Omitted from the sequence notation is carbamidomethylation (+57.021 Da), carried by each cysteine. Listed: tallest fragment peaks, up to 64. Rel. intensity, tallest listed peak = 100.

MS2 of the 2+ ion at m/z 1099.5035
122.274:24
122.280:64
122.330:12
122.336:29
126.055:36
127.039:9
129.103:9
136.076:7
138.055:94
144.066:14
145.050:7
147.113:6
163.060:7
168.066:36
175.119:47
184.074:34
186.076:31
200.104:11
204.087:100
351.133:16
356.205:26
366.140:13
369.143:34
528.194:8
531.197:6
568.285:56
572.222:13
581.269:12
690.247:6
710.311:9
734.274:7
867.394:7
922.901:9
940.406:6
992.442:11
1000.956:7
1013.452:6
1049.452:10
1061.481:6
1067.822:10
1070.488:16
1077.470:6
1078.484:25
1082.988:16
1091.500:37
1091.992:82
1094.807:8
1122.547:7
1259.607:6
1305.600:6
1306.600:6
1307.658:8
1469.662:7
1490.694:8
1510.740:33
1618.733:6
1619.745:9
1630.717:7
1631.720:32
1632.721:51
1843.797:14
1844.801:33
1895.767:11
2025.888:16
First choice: AQRPDYYNLHTEENYER
Match probability: 0.90
Chemical formula: C95H136N28O33 | Theoretical neutral mass: 2196.9825 Da | Matched intensity: 14% | Bond coverage: 8 of 16 | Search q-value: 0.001 | Cleavage: one end was not made by the enzyme | Order not fixed by the main ion series: A1-Q2, P4-D5, Y6-L9, T11-E12, N14-E16
Interpreted peaks:
122.274:24 (?)
122.280:64 (?)
122.330:12 (?)
122.336:29 (?)
126.055:36 (?)
127.039:9 (?)
129.103:9 (?)
136.076:7 (immonium Y)
138.055:94 (?)
144.066:14 (?)
145.050:7 (?)
147.113:6 (?)
163.060:7 (?)
168.066:36 (?)
175.119:47 (y1)
184.074:34 (?)
186.076:31 (?)
200.104:11 (b2)
204.087:100 (?)
351.133:16 (?)
356.205:26 (b3)
366.140:13 (?)
369.143:34 (?)
528.194:8 (?)
531.197:6 (?)
568.285:56 (b5)
572.222:13 (?)
581.269:12 (y4)
690.247:6 (?)
710.311:9 (y5)
734.274:7 (?)
867.394:7 (?)
922.901:9 (?)
940.406:6 (y7)
992.442:11 (?)
1000.956:7 (?)
1013.452:6 (?)
1049.452:10 (?)
1061.481:6 (?)
1067.822:10 (?)
1070.488:16 (?)
1077.470:6 (y8)
1078.484:25 (?)
1082.988:16 (?)
1091.500:37 (?)
1091.992:82 (?)
1094.807:8 (?)
1122.547:7 (?)
1259.607:6 (?)
1305.600:6 (?)
1306.600:6 (?)
1307.658:8 (?)
1469.662:7 (?)
1490.694:8 (?)
1510.740:33 (?)
1618.733:6 (?)
1619.745:9 (?)
1630.717:7 (y12)
1631.720:32 (?)
1632.721:51 (?)
1843.797:14 (?)
1844.801:33 (?)
1895.767:11 (?)
2025.888:16 (?)

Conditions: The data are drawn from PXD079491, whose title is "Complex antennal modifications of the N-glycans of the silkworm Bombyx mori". The sample was taken from Bombyx mori. Sample details: extract: HILIC glycopeptide enrichment, trypsin in-solution digest. The protease used was trypsin. The mass spectrometer used was Q Exactive HF, with HCD as the fragmentation method.